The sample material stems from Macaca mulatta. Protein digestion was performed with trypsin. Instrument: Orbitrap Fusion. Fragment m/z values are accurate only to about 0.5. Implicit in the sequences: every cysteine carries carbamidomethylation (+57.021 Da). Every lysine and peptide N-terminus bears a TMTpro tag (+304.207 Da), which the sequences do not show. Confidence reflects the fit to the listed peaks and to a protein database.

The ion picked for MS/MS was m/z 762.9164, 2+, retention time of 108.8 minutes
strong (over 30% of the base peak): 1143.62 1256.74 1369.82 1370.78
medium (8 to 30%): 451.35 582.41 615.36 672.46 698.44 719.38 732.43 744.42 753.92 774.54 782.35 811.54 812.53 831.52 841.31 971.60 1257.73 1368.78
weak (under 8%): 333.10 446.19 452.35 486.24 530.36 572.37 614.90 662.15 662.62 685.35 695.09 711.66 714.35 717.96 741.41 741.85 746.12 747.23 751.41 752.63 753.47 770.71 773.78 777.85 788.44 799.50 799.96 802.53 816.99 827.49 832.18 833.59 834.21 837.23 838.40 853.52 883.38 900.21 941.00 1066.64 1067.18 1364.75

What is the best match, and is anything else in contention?
FFVLCGDLIH, near certain

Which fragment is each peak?
452.35 (b1); 582.41 (b2-17); 698.44 (b3); 714.35 (y6); 753.92 (p-18^2); 811.54 (b4); 812.53 (b4 isotope); 827.49 (y7); 971.60 (b5); 1143.62 (b7); 1256.74 (b8); 1257.73 (b8 isotope); 1369.82 (b9); 1370.78 (b9 isotope)

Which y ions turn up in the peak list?
y6 and y7.